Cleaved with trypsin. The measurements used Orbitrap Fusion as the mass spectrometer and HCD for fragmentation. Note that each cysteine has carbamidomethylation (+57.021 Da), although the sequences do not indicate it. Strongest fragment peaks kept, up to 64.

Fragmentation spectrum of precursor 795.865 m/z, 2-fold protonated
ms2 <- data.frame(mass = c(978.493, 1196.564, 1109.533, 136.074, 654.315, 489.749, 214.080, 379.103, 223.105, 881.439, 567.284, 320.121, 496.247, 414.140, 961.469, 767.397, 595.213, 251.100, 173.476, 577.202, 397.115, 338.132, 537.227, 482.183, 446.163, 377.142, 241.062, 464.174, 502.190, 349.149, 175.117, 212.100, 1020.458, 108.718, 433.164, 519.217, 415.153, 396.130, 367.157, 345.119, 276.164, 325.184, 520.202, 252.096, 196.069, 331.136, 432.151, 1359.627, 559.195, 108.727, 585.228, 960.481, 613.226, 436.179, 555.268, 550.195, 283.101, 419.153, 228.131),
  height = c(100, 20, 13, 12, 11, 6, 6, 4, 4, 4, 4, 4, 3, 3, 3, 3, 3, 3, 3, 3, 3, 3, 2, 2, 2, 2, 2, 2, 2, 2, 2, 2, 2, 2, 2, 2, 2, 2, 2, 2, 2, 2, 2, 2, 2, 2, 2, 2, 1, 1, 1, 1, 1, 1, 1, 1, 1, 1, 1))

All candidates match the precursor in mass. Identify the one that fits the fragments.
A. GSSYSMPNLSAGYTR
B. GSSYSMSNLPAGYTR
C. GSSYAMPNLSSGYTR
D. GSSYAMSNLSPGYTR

Candidate A: GSSYSMPNLSAGYTR. Totals of matched b and y ions: 15 for A, 12 for B, 5 for C and 5 for D.

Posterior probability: 0.99
Fragment annotation:
136.07  immonium Y
175.12  y1
212.10  internal PN
214.08  b3-H2O
223.11  internal SY-CO
228.13  internal NL
251.10  internal SY
276.16  y2
320.12  internal SSY-H2O
325.18  internal PNL
338.13  internal SSY
377.14  b4-H2O
464.17  b5-H2O
482.18  b5
489.75  y9^2+
496.25  y4
555.27  y10^2+
567.28  y5
585.23  a6
595.21  b6-H2O
613.23  b6
654.32  y6
767.40  y7
881.44  y8
960.48  y9-H2O
961.47  y9-NH3
978.49  y9
1109.53  y10
1196.56  y11
1359.63  y12